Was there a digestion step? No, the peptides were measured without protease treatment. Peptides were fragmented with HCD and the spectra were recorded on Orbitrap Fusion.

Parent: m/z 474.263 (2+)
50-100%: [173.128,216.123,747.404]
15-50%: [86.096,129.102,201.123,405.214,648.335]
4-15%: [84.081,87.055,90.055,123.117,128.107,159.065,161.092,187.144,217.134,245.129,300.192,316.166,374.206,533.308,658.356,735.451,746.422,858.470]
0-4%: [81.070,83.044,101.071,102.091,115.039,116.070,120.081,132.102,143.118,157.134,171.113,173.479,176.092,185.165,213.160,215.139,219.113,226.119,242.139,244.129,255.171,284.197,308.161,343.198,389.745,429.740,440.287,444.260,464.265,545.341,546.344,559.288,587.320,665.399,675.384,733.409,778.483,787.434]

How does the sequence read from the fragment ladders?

The precursor m/z of 474.263 at charge 2+ translates to a neutral mass of 946.511 Da.

Take water plus a proton (19.018) as the start and read the y series from the C-terminus:
y1 90.055: +71.037 = A
y2 161.092: +71.037 = A
y3 308.161: +147.069 = F
y4 405.214: +97.053 = P
y5 533.308: +128.094 = K
y6 648.335: +115.027 = D
y7 747.404: +99.069 = V
Beyond the last y ion, up to the whole peptide (MH+): 200.11 = a gap consistent with L/I + S, or T + V

In the b series, reading runs from the N-terminus and begins at a proton (1.007):
b2 201.123: +200.116 = a gap consistent with L/I + S, or T + V
b3 300.192: +99.069 = V
b(n) 787.434: +487.242 = an open gap
b(n) 858.470: +71.036 = A
From the final b ion to the whole peptide (MH+ minus water): 71.04 = A

So far the sequence reads {200.116}VDKPFAA, with masses in place of the unread parts.

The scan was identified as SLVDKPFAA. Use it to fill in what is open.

- SL: calculated 200.116, observed 200.116
The peptide's calculated mass is 946.512 Da.

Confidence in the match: confident, 99%
Annotation: 84.081 (immonium K-NH3); 86.096 (immonium L/I); 90.055 (y1); 120.081 (immonium F); 161.092 (y2); 173.128 (a2); 185.165 (internal-LV-CO); 201.123 (b2); 213.160 (internal-LV); 217.134 (internal-PF-CO); 219.113 (internal-FA); 244.129 (internal-DK); 245.129 (internal-PF); 300.192 (b3); 308.161 (y3); 316.166 (internal-PFA); 343.198 (internal-VDK); 374.206 (y7++); 405.214 (y4); 429.740 (b8++); 444.260 (internal-KPFA); 533.308 (y5); 648.335 (y6); 747.404 (y7); 787.434 (b7); 858.470 (b8)